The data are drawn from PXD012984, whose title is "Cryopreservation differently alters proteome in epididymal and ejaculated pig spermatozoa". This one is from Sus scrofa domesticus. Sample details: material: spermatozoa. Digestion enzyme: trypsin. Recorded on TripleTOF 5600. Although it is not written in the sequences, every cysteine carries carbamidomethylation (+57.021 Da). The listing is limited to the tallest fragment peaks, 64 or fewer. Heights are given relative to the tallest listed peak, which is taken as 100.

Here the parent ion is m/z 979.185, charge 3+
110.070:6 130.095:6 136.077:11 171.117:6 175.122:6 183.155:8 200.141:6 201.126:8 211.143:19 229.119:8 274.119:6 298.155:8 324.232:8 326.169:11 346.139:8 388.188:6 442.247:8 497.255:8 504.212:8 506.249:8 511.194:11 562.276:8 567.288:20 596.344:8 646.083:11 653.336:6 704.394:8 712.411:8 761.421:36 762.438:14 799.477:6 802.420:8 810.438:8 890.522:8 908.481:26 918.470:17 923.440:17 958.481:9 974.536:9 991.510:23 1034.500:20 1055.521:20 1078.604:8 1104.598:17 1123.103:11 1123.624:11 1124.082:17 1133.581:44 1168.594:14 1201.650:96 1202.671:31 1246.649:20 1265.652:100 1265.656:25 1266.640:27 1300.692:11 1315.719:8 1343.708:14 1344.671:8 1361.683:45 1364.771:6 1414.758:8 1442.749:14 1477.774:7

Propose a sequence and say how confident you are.
DIPILQCHGVLDPLVPLM(ox)FGSLTVER (secure)

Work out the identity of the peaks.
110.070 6 Imm-H
130.095 6 ?
136.077 11 ?
171.117 6 ?
175.122 6 y1+
183.155 8 ?
200.141 6 ?
201.126 8 a2+
211.143 19 ?
229.119 8 b2+
274.119 6 ?
298.155 8 ?
324.232 8 ?
326.169 11 b3+
346.139 8 ?
388.188 6 ?
442.247 8 ?
497.255 8 ?
504.212 8 ?
506.249 8 ?
511.194 11 ?
562.276 8 ?
567.288 20 b10++
596.344 8 ?
646.083 11 ?
653.336 6 ?
704.394 8 y6+
712.411 8 ?
761.421 36 y7+
762.438 14 ?
799.477 6 ?
802.420 8 ?
810.438 8 ?
890.522 8 ?
908.481 26 y8+
918.470 17 ?
923.440 17 ?
958.481 9 ?
974.536 9 ?
991.510 23 ?
1034.500 20 b9+
1055.521 20 y9+
1078.604 8 ?
1104.598 17 y10-CH4SO+
1123.103 11 ?
1123.624 11 ?
1124.082 17 ?
1133.581 44 b10+
1168.594 14 y10+
1201.650 96 y11-CH4SO+
1202.671 31 ?
1246.649 20 b11+
1265.652 100 ?
1265.656 25 y11+
1266.640 27 ?
1300.692 11 ?
1315.719 8 ?
1343.708 14 ?
1344.671 8 b12-NH3+
1361.683 45 b12+
1364.771 6 ?
1414.758 8 ?
1442.749 14 ?
1477.774 7 ?

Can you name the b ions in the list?
b2, b3, b9, b10, b11 and b12.